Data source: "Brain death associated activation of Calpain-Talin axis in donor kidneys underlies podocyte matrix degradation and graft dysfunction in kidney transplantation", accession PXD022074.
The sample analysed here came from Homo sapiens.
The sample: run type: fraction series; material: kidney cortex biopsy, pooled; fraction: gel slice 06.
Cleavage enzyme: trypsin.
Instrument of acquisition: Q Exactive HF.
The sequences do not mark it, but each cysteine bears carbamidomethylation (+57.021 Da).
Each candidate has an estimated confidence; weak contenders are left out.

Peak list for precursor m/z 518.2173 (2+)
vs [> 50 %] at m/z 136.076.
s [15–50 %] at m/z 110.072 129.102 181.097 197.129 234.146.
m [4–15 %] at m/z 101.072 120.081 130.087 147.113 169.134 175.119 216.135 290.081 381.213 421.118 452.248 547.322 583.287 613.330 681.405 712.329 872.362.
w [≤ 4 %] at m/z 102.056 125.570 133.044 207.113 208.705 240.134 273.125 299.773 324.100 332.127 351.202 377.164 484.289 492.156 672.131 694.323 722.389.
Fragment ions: 147.11 y1, 234.15 y2, 381.21 y3, 452.25 y4, 583.29 y5, 712.33 y6, 872.36 y7, 324.10 b2, 129.10 y1-H2O, 130.09 y1-NH3, 216.14 y2-H2O, 694.32 y6-H2O, 290.08 int. CE, 332.13 int. EMA, 421.12 int. CEM, 492.16 int. CEMA, 102.06 immonium E, 120.08 immonium F, 133.04 immonium C(cam), 136.08 immonium Y
Candidate: YCEMAFSK
Confidence: secure, 99%
Runners-up: none found
Modifications: only the fixed ones; Formula: C45H66N10O14S2; Monoisotopic mass: 1034.4201 Da; Error: -0.1 ppm; Matched intensity: 69%; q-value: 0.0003; Protein: Low-density lipoprotein receptor-related protein 2 (LRP2, P98164); Species: Homo sapiens; Residues whose order the peaks leave open: none